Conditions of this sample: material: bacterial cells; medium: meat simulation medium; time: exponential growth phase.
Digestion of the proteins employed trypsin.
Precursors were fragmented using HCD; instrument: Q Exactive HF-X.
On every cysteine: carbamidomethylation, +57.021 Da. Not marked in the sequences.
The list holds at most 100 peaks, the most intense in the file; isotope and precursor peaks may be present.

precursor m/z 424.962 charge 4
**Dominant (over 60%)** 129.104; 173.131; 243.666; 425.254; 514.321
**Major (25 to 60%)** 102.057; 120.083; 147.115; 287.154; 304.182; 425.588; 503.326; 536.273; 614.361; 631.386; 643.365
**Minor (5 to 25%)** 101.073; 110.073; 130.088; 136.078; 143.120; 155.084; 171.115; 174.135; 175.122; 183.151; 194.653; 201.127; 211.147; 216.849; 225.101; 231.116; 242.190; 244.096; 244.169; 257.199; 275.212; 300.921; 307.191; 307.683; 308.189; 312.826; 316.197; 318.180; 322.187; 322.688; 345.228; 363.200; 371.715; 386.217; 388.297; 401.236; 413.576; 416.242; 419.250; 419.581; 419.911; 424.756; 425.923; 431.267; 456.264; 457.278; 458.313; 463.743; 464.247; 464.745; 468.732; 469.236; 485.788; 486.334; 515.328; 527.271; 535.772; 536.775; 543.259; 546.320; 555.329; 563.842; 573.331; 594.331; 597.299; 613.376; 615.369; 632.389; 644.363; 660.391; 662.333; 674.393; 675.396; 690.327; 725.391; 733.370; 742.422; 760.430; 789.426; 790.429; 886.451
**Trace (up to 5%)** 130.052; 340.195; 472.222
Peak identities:
* 175.122 = y1 +R
* 597.299 = y5
* 468.732 = y9^2
* 312.826 = y9^3
* 472.222 = b4
* 543.259 = b5 +A
* 690.327 = b6 +F
* 662.333 = a6
* 102.057 = imm. E
* 110.073 = imm. H
* 120.083 = imm. F
* 469.236 = y9^2 iso1
Best hit: REGEAFAPGANPMHGR, 90%
Mods: none | Formula: C71H109N25O22S | Calculated mass: 1695.7900 Da | Explained intensity: 12% | Cleavages seen: 6 of 15 | Observed mass: 1695.819 Da
Probably co-isolated: FRPLEQDIKK, 3+, precursor 425.25. Ions: y1 147.115, y2 275.212, b2 304.182, y3 388.297, b3 401.236, y4 503.326, b4 514.321, y5 631.386, b5 643.365, y6 760.430, b7 886.451